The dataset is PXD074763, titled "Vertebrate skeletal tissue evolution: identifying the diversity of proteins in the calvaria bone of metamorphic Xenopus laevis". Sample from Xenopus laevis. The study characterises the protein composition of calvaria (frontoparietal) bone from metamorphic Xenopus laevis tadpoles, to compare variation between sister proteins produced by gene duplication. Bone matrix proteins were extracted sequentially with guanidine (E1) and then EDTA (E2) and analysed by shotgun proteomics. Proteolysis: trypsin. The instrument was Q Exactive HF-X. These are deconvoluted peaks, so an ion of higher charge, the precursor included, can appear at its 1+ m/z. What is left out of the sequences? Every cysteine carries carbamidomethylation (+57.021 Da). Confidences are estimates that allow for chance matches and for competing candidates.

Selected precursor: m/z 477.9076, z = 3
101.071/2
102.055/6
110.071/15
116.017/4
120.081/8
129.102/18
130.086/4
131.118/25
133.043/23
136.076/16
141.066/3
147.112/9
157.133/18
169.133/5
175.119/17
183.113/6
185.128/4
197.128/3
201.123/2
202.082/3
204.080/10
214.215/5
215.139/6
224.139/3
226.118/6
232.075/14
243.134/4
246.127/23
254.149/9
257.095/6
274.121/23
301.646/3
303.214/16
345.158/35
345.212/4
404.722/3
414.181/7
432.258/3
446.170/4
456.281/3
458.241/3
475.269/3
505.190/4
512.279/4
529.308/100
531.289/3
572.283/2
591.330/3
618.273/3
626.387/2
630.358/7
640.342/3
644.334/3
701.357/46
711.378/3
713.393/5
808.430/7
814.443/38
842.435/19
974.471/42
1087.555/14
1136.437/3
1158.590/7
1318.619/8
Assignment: LCALCIGDPEKR
P(correct): 99%
PTMs: only the fixed ones | Mass error: -0.0 ppm | Stretches of unproven order: none
Fragment assignments: 102.055 is E immonium, 133.043 is C(cam) immonium, 157.133 is internal AL-CO, 175.119 is y1, 185.128 is internal AL, 204.080 is internal CA-CO, 232.075 is internal CA, 246.127 is a2, 274.121 is b2, 303.214 is y2, 345.158 is b3, 432.258 is y3, 446.170 is internal CIGD, 458.241 is b4, 505.190 is internal CALC, 512.279 is y4-NH3, 529.308 is y4, 618.273 is b5, 644.334 is y5, 701.357 is y6, 814.443 is y7, 974.471 is y8, 1087.555 is y9, 1158.590 is y10, 1318.619 is y11